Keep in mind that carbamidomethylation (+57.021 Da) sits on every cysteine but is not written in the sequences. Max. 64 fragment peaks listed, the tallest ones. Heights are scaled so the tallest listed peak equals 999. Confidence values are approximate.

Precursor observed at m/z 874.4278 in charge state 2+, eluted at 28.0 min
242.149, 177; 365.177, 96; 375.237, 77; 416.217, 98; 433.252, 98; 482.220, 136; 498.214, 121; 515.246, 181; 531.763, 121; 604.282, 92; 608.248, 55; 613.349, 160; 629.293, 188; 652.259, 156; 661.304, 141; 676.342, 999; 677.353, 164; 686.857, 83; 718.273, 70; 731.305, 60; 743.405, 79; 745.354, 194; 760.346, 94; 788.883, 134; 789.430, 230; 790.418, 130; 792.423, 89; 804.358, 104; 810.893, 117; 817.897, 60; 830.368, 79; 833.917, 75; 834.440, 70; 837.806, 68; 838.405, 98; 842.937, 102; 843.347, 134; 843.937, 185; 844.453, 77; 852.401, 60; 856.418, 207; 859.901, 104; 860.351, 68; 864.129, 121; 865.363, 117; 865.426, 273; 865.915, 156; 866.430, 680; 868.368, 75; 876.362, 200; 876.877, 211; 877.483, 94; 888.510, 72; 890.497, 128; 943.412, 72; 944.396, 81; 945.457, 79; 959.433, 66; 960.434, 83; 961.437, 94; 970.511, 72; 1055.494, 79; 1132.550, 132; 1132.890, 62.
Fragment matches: {"375.24": "y3", "676.34": "y6", "789.43": "y7", "888.51": "y8", "1132.55": "y10", "242.15": "b2", "515.25": "b5", "860.35": "b8", "959.43": "b9", "745.35": "y14-NH3++", "498.21": "b5-NH3", "843.35": "b8-NH3", "1055.49": "b10-NH3", "865.43": "precursor-H2O++", "865.92": "precursor-NH3++"}
Best hit: QIDGTTDEVLPM(ox)GSLR
Probability correct: 45%
Other possibilities: QIDGTTDEVLPM(ox)GSIR (45%)
Leucine and isoleucine cannot be told apart here.
Measured neutral mass: 1746.841 Da

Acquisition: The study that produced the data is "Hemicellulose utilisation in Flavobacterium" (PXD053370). Source species: Flavobacterium sp. F52. Sample details: strain: DSM2064 (UW101); material: whole cells; medium: minimal A medium with glucose. Digestion enzyme: trypsin. Spectra from Orbitrap Fusion.